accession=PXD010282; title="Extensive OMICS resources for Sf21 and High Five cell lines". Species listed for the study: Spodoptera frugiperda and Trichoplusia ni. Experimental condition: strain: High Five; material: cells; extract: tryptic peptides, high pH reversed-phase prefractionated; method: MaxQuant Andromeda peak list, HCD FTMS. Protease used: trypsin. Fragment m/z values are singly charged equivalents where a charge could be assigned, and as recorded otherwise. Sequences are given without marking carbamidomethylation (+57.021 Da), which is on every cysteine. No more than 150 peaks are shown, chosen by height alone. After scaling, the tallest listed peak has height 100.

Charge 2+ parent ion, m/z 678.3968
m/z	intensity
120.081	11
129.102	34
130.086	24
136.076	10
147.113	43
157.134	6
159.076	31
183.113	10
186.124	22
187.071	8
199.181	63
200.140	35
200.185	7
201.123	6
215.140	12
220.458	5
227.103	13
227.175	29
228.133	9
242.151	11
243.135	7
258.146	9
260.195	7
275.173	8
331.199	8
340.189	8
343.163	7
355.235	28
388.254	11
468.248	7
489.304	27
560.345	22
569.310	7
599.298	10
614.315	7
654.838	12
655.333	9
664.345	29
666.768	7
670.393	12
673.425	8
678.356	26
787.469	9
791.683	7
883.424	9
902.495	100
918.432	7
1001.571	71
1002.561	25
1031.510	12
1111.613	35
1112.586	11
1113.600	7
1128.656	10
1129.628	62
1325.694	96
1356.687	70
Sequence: LLQVDNLATLQK
Conf.: 99%
Formula: C60H106N16O19
Theoretical neutral mass: 1354.7820 Da
Mass error: -2.2 ppm
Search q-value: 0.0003
Order not shown by the fragments: none
Fragment ions: 129.102 -> y1-H2O | 130.086 -> y1-NH3 | 147.113 -> y1 | 199.181 -> a2 | 200.140 -> int(QV-CO) | 200.185 -> a2 isotope | 215.140 -> int(TL) | 227.175 -> b2 | 228.133 -> int(QV) | 242.151 -> int(LQ) | 258.146 -> y2-NH3 | 275.173 -> y2 | 343.163 -> int(QVD) | 355.235 -> b3 | 388.254 -> y3 | 489.304 -> y4 | 560.345 -> y5 | 673.425 -> y6 | 787.469 -> y7 | 902.495 -> y8 | 1001.571 -> y9 | 1111.613 -> y10-H2O | 1112.586 -> y10-NH3 | 1129.628 -> y10